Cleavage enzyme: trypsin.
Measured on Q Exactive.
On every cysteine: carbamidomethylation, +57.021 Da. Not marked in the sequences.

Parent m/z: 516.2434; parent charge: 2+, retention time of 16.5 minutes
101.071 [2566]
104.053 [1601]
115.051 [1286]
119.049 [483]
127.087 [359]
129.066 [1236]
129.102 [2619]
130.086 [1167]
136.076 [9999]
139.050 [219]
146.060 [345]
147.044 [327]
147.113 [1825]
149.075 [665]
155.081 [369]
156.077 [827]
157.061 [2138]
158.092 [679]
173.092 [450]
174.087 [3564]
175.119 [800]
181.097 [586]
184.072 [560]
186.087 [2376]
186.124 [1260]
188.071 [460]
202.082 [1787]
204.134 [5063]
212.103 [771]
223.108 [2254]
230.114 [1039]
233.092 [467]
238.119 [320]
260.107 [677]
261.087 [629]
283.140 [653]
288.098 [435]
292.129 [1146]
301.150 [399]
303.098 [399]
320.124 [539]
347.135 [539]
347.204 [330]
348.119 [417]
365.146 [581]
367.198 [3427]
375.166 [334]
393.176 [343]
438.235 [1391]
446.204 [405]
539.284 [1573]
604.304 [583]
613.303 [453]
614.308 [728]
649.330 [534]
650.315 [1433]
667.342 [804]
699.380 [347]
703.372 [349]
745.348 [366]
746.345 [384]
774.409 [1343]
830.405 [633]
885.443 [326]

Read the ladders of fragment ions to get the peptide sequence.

Taking the precursor at m/z 516.2434 with its charge of 2+, we get a neutral mass of 1030.472 Da.

Reading the y ions from the C-terminus, with water plus a proton (19.018) as the start:
y1 147.113: +128.095 = K
y2 204.134: +57.021 = G
y3 367.198: +163.064 = Y
y4 438.235: +71.037 = A
y5 539.284: +101.049 = T
y6 667.342: +128.058 = Q
y7 830.405: +163.063 = Y
How far from the last y ion to MH+? 201.07 = a gap (could be N + S, in either order)

b series, N-terminal end first, starting from the mass of a proton (1.007):
b2 202.082: +201.075 = a gap (could be N + S, in either order)
b3 365.146: +163.064 = Y

So far the sequence reads <gap 201.075>YQTAYGK, with masses in place of the unread parts.

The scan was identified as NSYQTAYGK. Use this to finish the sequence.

Gap 201.075 -> NS (201.075)
Its calculated mass is 1030.472 Da, and the precursor gives 1030.472.

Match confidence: 0.99
Peak identities:
immonium Q: 101.071
y1-H2O: 129.102
y1-NH3: 130.086
immonium Y: 136.076
y1: 147.113
int. TA-H2O: 155.081
int. TA: 173.092
a2: 174.087
b2-H2O: 184.072
y2-H2O: 186.124
b2: 202.082
y2: 204.134
int. QT-H2O: 212.103
int. QT: 230.114
int. QTA-H2O: 283.140
int. YQ: 292.129
int. QTA: 301.150
b3-H2O: 347.135
b3-NH3: 348.119
b3: 365.146
y3: 367.198
int. YQT-H2O: 375.166
int. YQT: 393.176
y4: 438.235
y5: 539.284
y6-H2O: 649.330
y6-NH3: 650.315
y6: 667.342
y7: 830.405